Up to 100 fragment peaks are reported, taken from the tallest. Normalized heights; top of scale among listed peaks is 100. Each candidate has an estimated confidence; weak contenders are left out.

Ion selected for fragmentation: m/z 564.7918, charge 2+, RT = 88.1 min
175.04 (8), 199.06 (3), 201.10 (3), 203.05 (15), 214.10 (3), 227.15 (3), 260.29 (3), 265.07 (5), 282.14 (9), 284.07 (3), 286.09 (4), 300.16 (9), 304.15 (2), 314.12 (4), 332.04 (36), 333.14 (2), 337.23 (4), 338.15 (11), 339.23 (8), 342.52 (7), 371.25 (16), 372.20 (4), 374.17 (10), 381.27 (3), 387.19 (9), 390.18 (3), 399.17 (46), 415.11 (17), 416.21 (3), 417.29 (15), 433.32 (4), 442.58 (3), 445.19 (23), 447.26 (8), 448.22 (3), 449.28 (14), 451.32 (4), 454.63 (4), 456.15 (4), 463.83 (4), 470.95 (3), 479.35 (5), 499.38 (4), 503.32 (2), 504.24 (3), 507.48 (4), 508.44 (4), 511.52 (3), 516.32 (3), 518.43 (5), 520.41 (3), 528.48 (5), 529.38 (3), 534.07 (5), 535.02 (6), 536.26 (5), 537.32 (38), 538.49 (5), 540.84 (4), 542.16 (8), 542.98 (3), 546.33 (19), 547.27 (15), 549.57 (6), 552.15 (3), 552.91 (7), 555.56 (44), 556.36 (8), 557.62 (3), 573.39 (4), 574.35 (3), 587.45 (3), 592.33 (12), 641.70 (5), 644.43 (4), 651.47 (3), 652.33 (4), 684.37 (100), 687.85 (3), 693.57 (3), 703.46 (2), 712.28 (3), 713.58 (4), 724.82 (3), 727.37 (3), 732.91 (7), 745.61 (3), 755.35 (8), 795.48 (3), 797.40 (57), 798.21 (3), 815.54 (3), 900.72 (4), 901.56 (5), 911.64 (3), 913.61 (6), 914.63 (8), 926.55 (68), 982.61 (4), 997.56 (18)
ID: MAEIFYNLK
Match probability: 99%
Modified residues: none | Molecular formula: C53H81N11O14S | Error: +0.5 ppm | Explained intensity: 54% | Bond coverage: 7 of 8 | Source protein: Response regulator aspartate phosphatase A (rapA, Q00828) | Species: Bacillus subtilis | Neutral mass: 1127.569 Da | Order not shown by the fragments: L8-K9
Matched peaks:
y5: 684.37
y7: 926.55
y6: 797.40
y6++: 399.17
precursor-H2O++: 555.56
y4: 537.32
b3: 332.04
b4: 445.19
y8: 997.56
b2: 203.05
b5: 592.33
y3: 374.17
a2: 175.04
b6: 755.35
y4 isotope: 538.49
b3-H2O: 314.12
y2: 260.29
y6 isotope: 798.21
a3: 304.15

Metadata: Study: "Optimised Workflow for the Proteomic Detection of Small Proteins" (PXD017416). The analysed material came from Bacillus subtilis subsp. subtilis str. 168. The sample: strain: 168 trp+; material: cells; extract: trypsin digest; method: LTQ Orbitrap Elite, CID. The digestion used trypsin. Ion dissociation was performed by CID. Fragment tolerance: 0.5 m/z.